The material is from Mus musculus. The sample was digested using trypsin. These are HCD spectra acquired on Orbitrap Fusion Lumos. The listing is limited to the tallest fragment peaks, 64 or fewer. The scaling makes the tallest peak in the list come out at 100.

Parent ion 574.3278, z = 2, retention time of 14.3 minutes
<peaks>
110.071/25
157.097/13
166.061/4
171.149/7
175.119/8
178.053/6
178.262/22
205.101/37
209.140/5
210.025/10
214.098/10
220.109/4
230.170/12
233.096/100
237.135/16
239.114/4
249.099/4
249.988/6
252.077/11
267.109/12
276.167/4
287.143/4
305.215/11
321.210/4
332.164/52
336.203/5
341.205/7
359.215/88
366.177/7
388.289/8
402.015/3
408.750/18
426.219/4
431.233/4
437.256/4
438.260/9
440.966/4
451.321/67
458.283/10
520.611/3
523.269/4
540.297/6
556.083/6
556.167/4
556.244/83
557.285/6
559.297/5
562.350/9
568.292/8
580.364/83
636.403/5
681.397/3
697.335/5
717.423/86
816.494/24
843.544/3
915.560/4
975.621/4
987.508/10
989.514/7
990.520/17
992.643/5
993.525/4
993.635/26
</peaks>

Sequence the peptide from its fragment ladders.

The precursor at m/z 574.3278 with charge 2+ has a neutral mass of 1146.641 Da.

y series, C-terminal end first, starting from the mass of water plus a proton (19.018):
y1 451.321: +432.303 = K(+304.21)
y2 580.364: +129.043 = E
y3 717.423: +137.059 = H
y4 816.494: +99.071 = V
y5 915.560: +99.066 = V
Mass difference, last y ion to MH+: 232.09 = a gap that may be M + T (this step gives no order)

Start at 1.007 (a proton) and follow the b series from the N-terminus:
b2 233.096: +232.089 = a gap that may be M + T (this step gives no order)
b3 332.164: +99.068 = V
b4 431.233: +99.069 = V
b5 568.292: +137.059 = H
b6 697.335: +129.043 = E
Between the last b ion and the whole peptide (MH+ - H2O): 432.30 = K(+304.21)

From these steps alone: [gap 232.089]VVHEK[+304.2071].

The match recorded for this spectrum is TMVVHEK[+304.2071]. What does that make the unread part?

Gap 232.089 -> TM (232.088)
Calculated mass 1146.639 Da; observed 1146.641 Da.

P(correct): 95%
Explained peaks: 233.096 (b2), 717.423 (y3), 580.364 (y2), 451.321 (y1), 332.164 (b3), 205.101 (a2), 110.071 (imm H), 816.494 (y4), 408.750 (y4(2+)), 237.135 (internal-VH), 267.109 (internal-HE), 305.215 (tag ion), 458.283 (y5(2+)), 562.350 (y2-H2O), 568.292 (b5), 366.177 (internal-VHE), 540.297 (a5), 336.203 (internal-VVH), 697.335 (b6), 209.140 (internal-VH-CO), 431.233 (b4), 915.560 (y5), 239.114 (internal-HE-CO), 249.099 (internal-HE-H2O)